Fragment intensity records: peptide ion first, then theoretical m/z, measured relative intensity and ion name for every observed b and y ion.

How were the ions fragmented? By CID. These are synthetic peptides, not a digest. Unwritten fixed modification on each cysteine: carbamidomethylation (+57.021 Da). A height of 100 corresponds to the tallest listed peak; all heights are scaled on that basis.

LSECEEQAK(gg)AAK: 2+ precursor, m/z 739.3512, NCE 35
218.15	5	y2
289.19	32	y3
330.17	3	b3
490.20	7	b4
494.76	3	y8^2
531.32	45	y4
574.77	35	y9^2
602.36	50	y5
619.24	9	b5
630.78	72	b10^2
639.29	40	y10^2
666.30	4	b11^2
682.81	90	y11^2
730.42	100	y6
748.28	2	b6
859.46	54	y7
876.34	15	b7
947.38	17	b8
988.51	34	y8
1148.54	29	y9
1189.52	35	b9
1260.55	17	b10
1277.58	5	y10
1331.59	25	b11

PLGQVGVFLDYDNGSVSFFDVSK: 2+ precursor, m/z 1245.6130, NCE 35
396.22	8	b4
448.24	8	y4
495.29	14	b5
552.31	5	b6
595.31	23	y5
651.38	24	b7
732.84	5	y13^2
742.38	20	y6
790.35	5	y14^2
798.45	14	b8
829.41	50	y7
846.89	11	y15^2
911.53	24	b9
920.43	5	y16^2
928.48	17	y8
969.96	33	y17^2
998.47	6	y18^2
1015.51	30	y9
1026.56	35	b10
1048.00	9	y19^2
1072.53	20	y10
1112.03	3	y20^2
1140.54	20	y21^2
1186.57	77	y11
1189.63	24	b11
1197.09	17	y22^2
1301.60	32	y12
1304.65	27	b12
1418.70	14	b13
1464.66	73	y13
1475.72	6	b14
1562.75	11	b15
1579.69	100	y14
1661.82	23	b16
1692.78	55	y15
1748.85	9	b17
1839.84	76	y16
1895.92	6	b18
1938.91	8	y17
1995.93	55	y18

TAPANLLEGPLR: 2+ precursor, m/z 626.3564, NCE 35
385.26	2	y3
442.28	10	y4
540.31	100	y10^2
568.31	2	b6
571.32	5	y5
681.39	1	b7
684.40	6	y6
797.49	1	y7
810.44	4	b8
911.53	2	y8
1079.62	4	y10

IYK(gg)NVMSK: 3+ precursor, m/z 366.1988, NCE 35
147.11	13	y1
183.10	3	y3^2
232.63	8	y4^2
234.14	22	y2
260.15	9	b3^2
277.15	15	b2
289.65	3	y5^2
317.17	11	b4^2
366.71	1	b5^2
410.72	44	y6^2
432.23	5	b6^2
464.25	14	y4
475.74	4	b7^2
492.25	100	y7^2
519.29	8	b3
578.30	4	y5
633.34	5	b4
732.40	2	b5

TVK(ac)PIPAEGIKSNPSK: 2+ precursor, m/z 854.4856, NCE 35
331.20	3	y3
371.23	19	b3
415.74	2	y8^2
439.75	1	b8^2
445.24	1	y4
468.28	1	b4
532.27	4	y5
564.31	10	y11^2
581.37	8	b5
620.85	3	y12^2
660.37	5	y6
669.37	21	y13^2
678.42	2	b6
689.39	1	b13^2
749.46	2	b7
754.43	98	y14^2
773.45	1	y7
781.43	2	b15^2
803.96	2	y15^2
830.47	7	y8
878.50	2	b8
959.52	3	y9
1030.55	2	y10
1048.60	3	b10
1127.61	64	y11
1176.70	2	b11
1240.69	3	y12
1263.73	1	b12
1337.74	100	y13
1377.77	7	b13
1507.85	2	y14

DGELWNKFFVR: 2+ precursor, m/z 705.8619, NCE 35
274.19	22	y2
302.10	29	b3
405.73	2	y6^2
415.18	22	b4
421.26	39	y3
422.20	8	b7^2
498.77	22	y7^2
555.32	68	y8^2
568.32	92	y4
569.27	35	b9^2
601.26	30	b5
619.84	10	y9^2
648.35	76	y10^2
810.46	100	y6
843.40	35	b7
990.47	15	b8
996.54	80	y7
1109.63	16	y8
1137.54	15	b9
1236.60	23	b10
1238.67	5	y9

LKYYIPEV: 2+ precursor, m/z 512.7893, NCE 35
242.19	5	b2
247.13	2	y2
344.18	100	y3
405.25	1	b3
454.25	15	b7^2
456.25	2	y7^2
457.27	16	y4
568.31	14	b4
681.40	96	b5
778.45	3	b6
783.39	8	y6
907.49	14	b7

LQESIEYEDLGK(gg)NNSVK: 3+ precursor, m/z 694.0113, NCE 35
242.15	7	b2
371.19	2	b3
430.73	3	y7^2
458.22	1	b4
487.27	4	y8^2
544.79	2	y9^2
561.30	3	y5
571.31	1	b5
609.31	2	y10^2
755.36	8	y12^2
803.44	2	y6
811.90	7	y13^2
855.42	22	y14^2
860.46	6	y7
919.94	100	y15^2
973.54	2	y8
983.97	4	y16^2
1088.57	1	y9
1107.48	2	b9